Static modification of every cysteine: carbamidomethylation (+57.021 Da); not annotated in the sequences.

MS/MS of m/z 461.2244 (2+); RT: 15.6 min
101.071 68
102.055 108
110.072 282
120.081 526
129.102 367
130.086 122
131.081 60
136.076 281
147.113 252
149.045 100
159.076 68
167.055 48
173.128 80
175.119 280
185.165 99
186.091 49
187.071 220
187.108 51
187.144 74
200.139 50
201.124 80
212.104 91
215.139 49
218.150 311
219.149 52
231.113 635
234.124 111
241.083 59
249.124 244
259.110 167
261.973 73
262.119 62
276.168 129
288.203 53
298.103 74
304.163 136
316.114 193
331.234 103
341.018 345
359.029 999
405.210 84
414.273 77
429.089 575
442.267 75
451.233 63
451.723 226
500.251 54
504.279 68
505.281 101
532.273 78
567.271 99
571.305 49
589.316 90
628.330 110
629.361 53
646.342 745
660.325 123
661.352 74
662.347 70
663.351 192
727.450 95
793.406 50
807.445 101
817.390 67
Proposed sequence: NFQIDER
Match confidence: 90%
Competing matches: n/a
PTMs: none | Elemental formula: C39H60N12O14 | Theoretical neutral mass: 920.4352 Da | Explained intensity: 14% | Bond coverage: 4 of 6 | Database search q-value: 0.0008 | Organism: Vibrio cholerae | Precursor neutral mass: 920.434 Da | Residues the ladder does not order: N1-F2, I4-D5
Matched peaks:
101.071: imm Q
102.055: imm E
120.081: imm F
175.119: y1
234.124: a2
262.119: b2
304.163: y2
532.273: y4
660.325: y5
Probably mixed in: EFGEEIAK (2+, m/z 461.73): y1 147.113, y2 218.150, y3 331.234, y5 589.316, y6 646.342, y7 793.406

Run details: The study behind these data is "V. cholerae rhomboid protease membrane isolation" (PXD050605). Species of origin: Vibrio cholerae O1 biovar El Tor str. N16961. Conditions of this sample: strain: N16961; material: membrane fraction; fraction: gel band 10. Proteins were subjected to digestion with trypsin. For these measurements the instrument was Orbitrap Fusion Lumos.